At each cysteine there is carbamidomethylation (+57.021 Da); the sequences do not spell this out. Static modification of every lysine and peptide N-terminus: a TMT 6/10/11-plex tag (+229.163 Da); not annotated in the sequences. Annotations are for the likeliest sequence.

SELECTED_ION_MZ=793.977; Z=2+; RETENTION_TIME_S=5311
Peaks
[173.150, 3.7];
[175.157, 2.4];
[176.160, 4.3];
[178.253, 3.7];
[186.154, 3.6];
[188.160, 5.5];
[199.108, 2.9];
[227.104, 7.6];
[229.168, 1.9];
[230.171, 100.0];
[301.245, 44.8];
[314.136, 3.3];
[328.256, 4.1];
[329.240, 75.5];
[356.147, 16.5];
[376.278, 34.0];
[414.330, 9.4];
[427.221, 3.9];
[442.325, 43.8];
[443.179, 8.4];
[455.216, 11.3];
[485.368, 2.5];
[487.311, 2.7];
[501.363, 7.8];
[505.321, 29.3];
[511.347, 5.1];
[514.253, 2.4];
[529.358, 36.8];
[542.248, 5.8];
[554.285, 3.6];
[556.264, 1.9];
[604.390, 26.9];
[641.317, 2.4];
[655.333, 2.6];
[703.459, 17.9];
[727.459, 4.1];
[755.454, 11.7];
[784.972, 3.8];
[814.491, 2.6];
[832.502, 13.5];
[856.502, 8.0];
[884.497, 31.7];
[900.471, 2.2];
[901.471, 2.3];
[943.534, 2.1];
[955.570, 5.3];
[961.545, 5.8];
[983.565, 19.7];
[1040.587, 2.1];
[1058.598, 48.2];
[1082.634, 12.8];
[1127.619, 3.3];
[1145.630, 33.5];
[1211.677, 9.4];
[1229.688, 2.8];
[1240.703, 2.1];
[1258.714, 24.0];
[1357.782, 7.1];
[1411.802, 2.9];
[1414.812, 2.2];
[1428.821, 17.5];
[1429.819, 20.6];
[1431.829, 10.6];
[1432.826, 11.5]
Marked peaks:
376.278	y1 +K
505.321	y2 +E
604.390	y3 +V
703.459	y4 +V
832.502	y5 +E
961.545	y6 +E
1058.598	y7 +P
1145.630	y8 +S
1258.714	y9 +I
329.240	b1 +V
442.325	b2 +I
529.358	b3 +S
755.454	b5 +PE
884.497	b6 +E
983.565	b7 +V
1082.634	b8 +V
1211.677	b9 +E
487.311	y2-H2O
814.491	y5-H2O
943.534	y6-H2O
1040.587	y7-H2O
1127.619	y8-H2O
1240.703	y9-H2O
511.347	b3-H2O
301.245	a1
414.330	a2
501.363	a3
727.459	a5
856.502	a6
955.570	a7
784.972	precursor-H2O^2+
199.108	int. PE-CO
227.104	int. PE
314.136	int. SPE
356.147	int. PEE
427.221	int. ISPE
443.179	int. SPEE
455.216	int. PEEV
554.285	int. PEEVV
230.171	intact tag
Suggested sequence: VISPEEVVEK
Chance of being right: 99%
Modified residues: only the fixed ones; Formula: C66[13C]8H125N13[15N]2O22; Share of listed intensity explained: 85%; Backbone bonds with an ion: 9 of 9; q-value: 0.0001; Organism: Desulfitobacterium hafniense; Order not shown by the fragments: none

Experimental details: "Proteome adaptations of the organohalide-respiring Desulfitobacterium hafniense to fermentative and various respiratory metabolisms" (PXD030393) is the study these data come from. Taxonomy: Desulfitobacterium hafniense DCB-2. Conditions of this sample: strain: DCB-2; material: cells; extract: OFF-Gel peptide fraction; fraction: 01. The proteins underwent trypsin digestion. Instrument and fragmentation method: Orbitrap Fusion Lumos, HCD.